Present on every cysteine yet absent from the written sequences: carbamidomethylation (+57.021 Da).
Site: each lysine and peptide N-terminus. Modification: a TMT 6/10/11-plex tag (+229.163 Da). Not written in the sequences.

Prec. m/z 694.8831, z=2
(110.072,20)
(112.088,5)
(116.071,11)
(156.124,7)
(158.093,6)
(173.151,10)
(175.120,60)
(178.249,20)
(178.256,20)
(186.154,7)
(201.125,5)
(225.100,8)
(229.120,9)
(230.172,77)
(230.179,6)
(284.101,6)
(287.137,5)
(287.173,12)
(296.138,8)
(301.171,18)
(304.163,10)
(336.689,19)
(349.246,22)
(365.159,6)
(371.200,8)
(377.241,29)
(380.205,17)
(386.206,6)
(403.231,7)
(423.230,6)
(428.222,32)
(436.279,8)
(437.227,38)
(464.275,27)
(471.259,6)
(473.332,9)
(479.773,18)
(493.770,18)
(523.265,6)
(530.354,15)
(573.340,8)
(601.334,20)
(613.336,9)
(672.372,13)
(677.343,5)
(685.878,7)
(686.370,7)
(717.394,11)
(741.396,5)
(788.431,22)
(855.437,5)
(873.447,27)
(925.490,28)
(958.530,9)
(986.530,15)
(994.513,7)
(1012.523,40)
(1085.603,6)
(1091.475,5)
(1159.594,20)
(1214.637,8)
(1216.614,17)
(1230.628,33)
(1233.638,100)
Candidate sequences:
- FSHASNIVER, near certain
Modifications: only the fixed ones
Chemical formula: C58[13C]4H98N17[15N]O18
Monoisotopic mass: 1387.7411 Da
Precursor error: +7.6 ppm
Bond coverage: 9 of 9
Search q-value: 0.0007
From protein: CoA-binding domain protein (Dhaf_3087, B8G049)
Position in protein: 253-262
Species: Desulfitobacterium hafniense
Measured neutral mass: 1387.752 Da
Fragment annotation:
(110.072,20) (imm. H)
(112.088,5) (imm. R-17)
(116.071,11) (n/a)
(156.124,7) (n/a)
(158.093,6) (y1-17)
(173.151,10) (n/a)
(175.120,60) (y1)
(178.249,20) (n/a)
(178.256,20) (n/a)
(186.154,7) (n/a)
(201.125,5) (int VE-28)
(225.100,8) (int SH)
(229.120,9) (int VE)
(230.172,77) (cleaved tag)
(230.179,6) (n/a)
(284.101,6) (n/a)
(287.137,5) (y2-17)
(287.173,12) (n/a)
(296.138,8) (int SHA)
(301.171,18) (n/a)
(304.163,10) (y2)
(336.689,19) (n/a)
(349.246,22) (a1)
(365.159,6) (n/a)
(371.200,8) (b5-18(2+))
(377.241,29) (b1)
(380.205,17) (b5(2+))
(386.206,6) (y3-17)
(403.231,7) (y3)
(423.230,6) (n/a)
(428.222,32) (b6-18(2+))
(436.279,8) (a2)
(437.227,38) (b6(2+))
(464.275,27) (b2)
(471.259,6) (n/a)
(473.332,9) (n/a)
(479.773,18) (n/a)
(493.770,18) (b7(2+))
(523.265,6) (n/a)
(530.354,15) (n/a)
(573.340,8) (a3)
(601.334,20) (b3)
(613.336,9) (y5-17)
(672.372,13) (b4)
(677.343,5) (n/a)
(685.878,7) (precursor-18(2+))
(686.370,7) (precursor-17(2+))
(717.394,11) (y6)
(741.396,5) (b5-18)
(788.431,22) (y7)
(855.437,5) (b6-18)
(873.447,27) (b6)
(925.490,28) (y8)
(958.530,9) (a7)
(986.530,15) (b7)
(994.513,7) (y9-18)
(1012.523,40) (y9)
(1085.603,6) (b8)
(1091.475,5) (n/a)
(1159.594,20) (n/a)
(1214.637,8) (b9)
(1216.614,17) (n/a)
(1230.628,33) (n/a)
(1233.638,100) (n/a)

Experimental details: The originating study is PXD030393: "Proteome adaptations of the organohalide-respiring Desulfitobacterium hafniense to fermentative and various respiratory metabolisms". Taxon: Desulfitobacterium hafniense DCB-2. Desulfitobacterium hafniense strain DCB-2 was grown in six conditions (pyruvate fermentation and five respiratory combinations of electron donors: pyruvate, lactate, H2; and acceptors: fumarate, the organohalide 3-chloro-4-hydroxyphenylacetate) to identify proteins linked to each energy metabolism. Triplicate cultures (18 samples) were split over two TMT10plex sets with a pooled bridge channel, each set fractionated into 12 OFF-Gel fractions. Recorded for this sample: strain: DCB-2; material: cells; extract: OFF-Gel peptide fraction; fraction: 10. The sample was digested using trypsin. Which instrument and fragmentation? Orbitrap Fusion Lumos and HCD.